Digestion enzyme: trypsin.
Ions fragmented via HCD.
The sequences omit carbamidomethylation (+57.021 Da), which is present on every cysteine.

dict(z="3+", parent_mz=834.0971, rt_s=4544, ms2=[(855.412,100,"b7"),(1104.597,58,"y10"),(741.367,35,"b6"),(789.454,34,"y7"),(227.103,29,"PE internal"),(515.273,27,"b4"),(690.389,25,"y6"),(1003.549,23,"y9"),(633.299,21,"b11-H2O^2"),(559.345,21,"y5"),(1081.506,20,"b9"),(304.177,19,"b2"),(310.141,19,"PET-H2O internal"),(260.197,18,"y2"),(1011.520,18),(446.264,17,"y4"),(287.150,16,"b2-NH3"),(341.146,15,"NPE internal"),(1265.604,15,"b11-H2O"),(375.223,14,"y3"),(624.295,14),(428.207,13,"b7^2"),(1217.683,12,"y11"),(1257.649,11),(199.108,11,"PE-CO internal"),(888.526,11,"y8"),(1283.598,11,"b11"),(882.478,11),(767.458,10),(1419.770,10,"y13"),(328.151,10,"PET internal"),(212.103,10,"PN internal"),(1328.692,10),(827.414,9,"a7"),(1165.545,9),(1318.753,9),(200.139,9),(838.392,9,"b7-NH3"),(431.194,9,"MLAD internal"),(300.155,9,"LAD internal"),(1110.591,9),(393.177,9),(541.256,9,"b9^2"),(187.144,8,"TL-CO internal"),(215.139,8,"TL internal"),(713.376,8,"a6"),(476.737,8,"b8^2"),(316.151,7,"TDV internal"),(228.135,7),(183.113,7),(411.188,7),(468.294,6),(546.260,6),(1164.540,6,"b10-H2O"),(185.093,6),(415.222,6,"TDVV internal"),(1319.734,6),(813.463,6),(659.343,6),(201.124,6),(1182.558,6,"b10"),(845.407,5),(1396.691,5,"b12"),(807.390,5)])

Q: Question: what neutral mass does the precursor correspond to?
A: 2499.269 Da, where the mass equals 3 times (m/z − 1.00728).

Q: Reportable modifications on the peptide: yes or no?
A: No modifications to list.

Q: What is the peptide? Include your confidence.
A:
1. FRPNPENPETTLTDVVMLADLK (99%)

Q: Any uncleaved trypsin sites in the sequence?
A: Zero.

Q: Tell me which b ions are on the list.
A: b2, b4, b6, b7, b8, b9, b10, b11 and b12.

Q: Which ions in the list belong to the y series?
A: y2, y3, y4, y5, y6, y7, y8, y9, y10, y11 and y13.

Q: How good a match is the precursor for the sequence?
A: Computed m/z 834.0966, giving +0.6 ppm error.